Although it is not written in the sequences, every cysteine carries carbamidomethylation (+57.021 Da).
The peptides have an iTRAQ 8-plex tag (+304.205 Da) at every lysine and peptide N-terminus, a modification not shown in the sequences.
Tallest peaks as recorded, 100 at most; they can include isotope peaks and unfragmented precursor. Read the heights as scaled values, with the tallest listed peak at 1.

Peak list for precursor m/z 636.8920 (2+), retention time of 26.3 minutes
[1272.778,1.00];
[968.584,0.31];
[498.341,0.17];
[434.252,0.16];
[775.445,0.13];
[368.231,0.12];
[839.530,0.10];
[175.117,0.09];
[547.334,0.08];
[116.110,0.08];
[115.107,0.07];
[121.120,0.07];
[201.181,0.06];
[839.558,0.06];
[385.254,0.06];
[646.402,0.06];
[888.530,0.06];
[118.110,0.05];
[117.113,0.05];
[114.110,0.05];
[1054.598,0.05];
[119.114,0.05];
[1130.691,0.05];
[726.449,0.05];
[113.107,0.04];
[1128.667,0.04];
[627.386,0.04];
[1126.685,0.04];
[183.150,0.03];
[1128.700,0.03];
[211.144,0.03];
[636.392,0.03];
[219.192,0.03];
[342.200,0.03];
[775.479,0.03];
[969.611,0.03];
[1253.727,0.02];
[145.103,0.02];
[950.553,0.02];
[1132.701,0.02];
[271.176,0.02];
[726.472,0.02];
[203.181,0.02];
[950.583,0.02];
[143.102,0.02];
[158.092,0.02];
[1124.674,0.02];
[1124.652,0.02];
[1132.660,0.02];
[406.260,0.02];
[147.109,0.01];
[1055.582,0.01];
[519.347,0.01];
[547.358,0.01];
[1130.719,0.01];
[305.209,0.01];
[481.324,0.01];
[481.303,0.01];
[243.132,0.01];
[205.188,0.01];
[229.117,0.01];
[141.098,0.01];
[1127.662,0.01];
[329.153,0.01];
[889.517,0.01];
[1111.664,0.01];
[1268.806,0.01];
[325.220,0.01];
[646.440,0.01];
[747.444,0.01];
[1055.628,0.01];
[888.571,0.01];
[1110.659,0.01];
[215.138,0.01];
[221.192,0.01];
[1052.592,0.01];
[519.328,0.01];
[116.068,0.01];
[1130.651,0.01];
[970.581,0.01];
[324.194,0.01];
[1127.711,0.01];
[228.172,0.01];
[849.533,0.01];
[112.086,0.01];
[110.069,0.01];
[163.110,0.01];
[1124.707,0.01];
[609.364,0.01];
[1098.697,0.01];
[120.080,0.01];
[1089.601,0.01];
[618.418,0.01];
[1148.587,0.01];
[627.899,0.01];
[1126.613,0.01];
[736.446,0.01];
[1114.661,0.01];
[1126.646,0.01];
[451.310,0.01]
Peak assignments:
precursor+: 1272.778
y4+: 498.341
b1+: 434.252
b4+: 775.445
y3-NH3+: 368.231
y7+: 839.530
y1+: 175.117
b2+: 547.334
tag reporter: 116.110
tag reporter: 115.107
tag reporter: 121.120
y3+: 385.254
b3+: 646.402
b5+: 888.530
tag reporter: 118.110
tag reporter: 117.113
tag reporter: 114.110
tag reporter: 119.114
y6+: 726.449
tag reporter: 113.107
y5+: 627.386
int(LVE): 342.200
y2-NH3+: 271.176
y1-NH3+: 158.092
a1+: 406.260
a2+: 519.347
tag ion: 305.209
y4-NH3+: 481.303
R-NH3 immonium: 112.086
y5-H2O+: 609.364
a3+: 618.418
Suggested sequence: ELVELPLR - firm, 99%
Chemical formula: C51[13C]7H101N14[15N]O16 | Theoretical neutral mass: 1271.7756 Da | Explained intensity: 65% | Bond coverage: 6 of 7 | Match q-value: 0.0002 | Order not shown by the fragments: P6-L7

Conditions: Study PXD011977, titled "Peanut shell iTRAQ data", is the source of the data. The origin of the sample is Arachis hypogaea. The sample: run type: fraction series; material: shell; extract: high-pH reversed-phase peptide fraction; itraq channels: mixed treatment conditions. The protease used was trypsin. The data come from TripleTOF 5600.